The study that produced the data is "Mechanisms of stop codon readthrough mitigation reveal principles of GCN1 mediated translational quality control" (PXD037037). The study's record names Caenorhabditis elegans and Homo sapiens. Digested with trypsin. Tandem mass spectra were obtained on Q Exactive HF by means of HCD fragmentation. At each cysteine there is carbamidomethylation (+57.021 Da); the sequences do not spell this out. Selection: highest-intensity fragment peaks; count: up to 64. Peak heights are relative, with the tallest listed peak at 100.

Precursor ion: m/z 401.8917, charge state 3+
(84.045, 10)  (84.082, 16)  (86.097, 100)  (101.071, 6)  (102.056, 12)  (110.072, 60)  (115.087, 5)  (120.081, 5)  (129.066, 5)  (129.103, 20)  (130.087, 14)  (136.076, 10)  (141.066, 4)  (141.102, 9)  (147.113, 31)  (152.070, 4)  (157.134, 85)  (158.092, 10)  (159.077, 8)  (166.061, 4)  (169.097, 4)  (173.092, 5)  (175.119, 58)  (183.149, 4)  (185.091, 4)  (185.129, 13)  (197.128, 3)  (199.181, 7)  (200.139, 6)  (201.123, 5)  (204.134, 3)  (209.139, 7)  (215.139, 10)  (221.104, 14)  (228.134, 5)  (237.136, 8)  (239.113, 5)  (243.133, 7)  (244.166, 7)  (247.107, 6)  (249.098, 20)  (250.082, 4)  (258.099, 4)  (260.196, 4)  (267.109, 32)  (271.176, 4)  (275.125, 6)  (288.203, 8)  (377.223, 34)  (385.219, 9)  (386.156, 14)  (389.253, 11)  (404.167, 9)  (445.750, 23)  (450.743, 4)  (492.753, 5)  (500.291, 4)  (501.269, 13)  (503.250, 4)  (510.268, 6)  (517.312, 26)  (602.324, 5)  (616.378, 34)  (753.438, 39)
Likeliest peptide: AIEHHVQTIR [99%]
Modifications: none; Bonds covered: 8 of 9; From protein: MICOS complex subunit MIC60-2 (immt-2, Q9XXN2); Location: 176-185; Measured neutral mass: 1202.653 Da; Stretches of unproven order: A1-I2
Marked peaks: 84.045 -> immonium E-H2O | 86.097 -> immonium L/I | 101.071 -> immonium Q | 102.056 -> immonium E | 110.072 -> immonium H | 157.134 -> a2 | 158.092 -> y1-NH3 | 175.119 -> y1 | 185.129 -> b2 | 197.128 -> int. TI-H2O | 200.139 -> int. VQ-CO | 209.139 -> int. HV-CO | 215.139 -> int. TI | 228.134 -> int. VQ | 237.136 -> int. HV | 239.113 -> int. EH-CO | 243.133 -> int. IE | 249.098 -> int. EH-H2O | 267.109 -> int. EH | 271.176 -> y2-NH3 | 275.125 -> int. HH | 288.203 -> y2 | 377.223 -> y6++ | 386.156 -> int. EHH-H2O | 389.253 -> y3 | 404.167 -> int. EHH | 445.750 -> y7++ | 501.269 -> y8-H2O++ | 510.268 -> y8++ | 517.312 -> y4 | 616.378 -> y5 | 753.438 -> y6